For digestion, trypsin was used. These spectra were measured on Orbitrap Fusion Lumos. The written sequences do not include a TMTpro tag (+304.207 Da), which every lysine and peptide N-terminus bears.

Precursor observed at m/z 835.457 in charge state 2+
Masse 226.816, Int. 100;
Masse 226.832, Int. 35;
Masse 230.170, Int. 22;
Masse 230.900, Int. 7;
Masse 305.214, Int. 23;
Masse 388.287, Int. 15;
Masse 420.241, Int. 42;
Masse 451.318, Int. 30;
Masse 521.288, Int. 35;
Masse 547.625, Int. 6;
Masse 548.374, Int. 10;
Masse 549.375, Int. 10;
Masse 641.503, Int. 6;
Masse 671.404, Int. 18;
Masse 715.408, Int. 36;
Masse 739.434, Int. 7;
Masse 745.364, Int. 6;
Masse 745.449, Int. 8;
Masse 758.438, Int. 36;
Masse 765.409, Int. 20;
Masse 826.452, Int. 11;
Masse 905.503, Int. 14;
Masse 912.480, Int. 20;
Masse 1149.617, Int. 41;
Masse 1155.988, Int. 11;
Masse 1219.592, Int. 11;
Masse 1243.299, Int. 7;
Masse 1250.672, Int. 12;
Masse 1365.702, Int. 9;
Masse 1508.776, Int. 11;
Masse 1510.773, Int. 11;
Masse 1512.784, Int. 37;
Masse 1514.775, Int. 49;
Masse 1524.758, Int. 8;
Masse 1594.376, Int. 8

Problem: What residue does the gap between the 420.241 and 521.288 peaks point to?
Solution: Gap of 101.047 observed, consistent with residue mass 101.048 for threonine (T).

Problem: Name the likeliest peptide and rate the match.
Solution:
* DTPFFSGYK - high, 99%

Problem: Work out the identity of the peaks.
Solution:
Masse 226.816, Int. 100 ?;
Masse 226.832, Int. 35 ?;
Masse 230.170, Int. 22 ?;
Masse 230.900, Int. 7 ?;
Masse 305.214, Int. 23 cleaved tag;
Masse 388.287, Int. 15 ?;
Masse 420.241, Int. 42 b1;
Masse 451.318, Int. 30 y1;
Masse 521.288, Int. 35 b2;
Masse 547.625, Int. 6 ?;
Masse 548.374, Int. 10 ?;
Masse 549.375, Int. 10 ?;
Masse 641.503, Int. 6 ?;
Masse 671.404, Int. 18 y3;
Masse 715.408, Int. 36 ?;
Masse 739.434, Int. 7 ?;
Masse 745.364, Int. 6 ?;
Masse 745.449, Int. 8 ?;
Masse 758.438, Int. 36 y4;
Masse 765.409, Int. 20 b4;
Masse 826.452, Int. 11 precursor-H2O++;
Masse 905.503, Int. 14 y5;
Masse 912.480, Int. 20 b5;
Masse 1149.617, Int. 41 y7;
Masse 1155.988, Int. 11 ?;
Masse 1219.592, Int. 11 b8;
Masse 1243.299, Int. 7 ?;
Masse 1250.672, Int. 12 y8;
Masse 1365.702, Int. 9 ?;
Masse 1508.776, Int. 11 ?;
Masse 1510.773, Int. 11 ?;
Masse 1512.784, Int. 37 ?;
Masse 1514.775, Int. 49 ?;
Masse 1524.758, Int. 8 ?;
Masse 1594.376, Int. 8 ?